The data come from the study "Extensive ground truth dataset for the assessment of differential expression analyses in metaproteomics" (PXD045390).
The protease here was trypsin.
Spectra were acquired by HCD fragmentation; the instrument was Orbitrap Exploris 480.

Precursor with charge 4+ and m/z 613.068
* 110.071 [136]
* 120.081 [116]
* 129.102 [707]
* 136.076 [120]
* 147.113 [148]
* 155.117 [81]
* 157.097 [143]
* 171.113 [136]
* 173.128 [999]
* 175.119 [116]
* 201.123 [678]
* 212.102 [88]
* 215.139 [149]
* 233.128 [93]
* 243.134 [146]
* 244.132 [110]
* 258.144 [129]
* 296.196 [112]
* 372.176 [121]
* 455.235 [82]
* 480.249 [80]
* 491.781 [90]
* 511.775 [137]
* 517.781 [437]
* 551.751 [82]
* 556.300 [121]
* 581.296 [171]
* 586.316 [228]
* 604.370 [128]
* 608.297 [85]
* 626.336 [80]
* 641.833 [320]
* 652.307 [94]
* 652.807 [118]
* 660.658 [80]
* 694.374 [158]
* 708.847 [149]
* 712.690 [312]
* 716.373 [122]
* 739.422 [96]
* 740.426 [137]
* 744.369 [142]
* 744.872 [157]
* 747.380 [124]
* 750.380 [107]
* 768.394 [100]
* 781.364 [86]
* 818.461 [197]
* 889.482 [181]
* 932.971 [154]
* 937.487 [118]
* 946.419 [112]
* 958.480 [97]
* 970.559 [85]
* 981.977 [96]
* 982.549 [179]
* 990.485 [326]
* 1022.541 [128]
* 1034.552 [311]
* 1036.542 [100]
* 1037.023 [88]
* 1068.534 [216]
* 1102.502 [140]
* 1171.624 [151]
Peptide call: LSIGVDSNQNHLHPGSVLTSM[Oxidation]VK
Est. probability: 99%
Modifications: oxidation on M21
Monoisotopic mass: 2448.2431 Da
Explained intensity: 58%
Backbone bonds with an ion: 11 of 22
Fragment assignments:
a2: 173.128
y1-H2O: 129.102
b2: 201.123
y10 2+: 517.781
y18 2+: 990.485
y20 3+: 712.690
y10: 1034.552
y11 2+: 586.316
y20 2+: 1068.534
y5: 581.296
y6: 694.374
y17 2+: 932.971
y11: 1171.624
int(LT): 215.139
y1: 147.113
int(GV): 157.097
imm. H: 110.071
int(IG): 171.113
int(SIG): 258.144
b3-H2O: 296.196
y21 3+: 750.380
y14 2+: 768.394
y18-CH4SO 2+: 958.480
y18-NH3 2+: 981.977
y10-CH4SO: 970.559
y18 3+: 660.658
y4: 480.249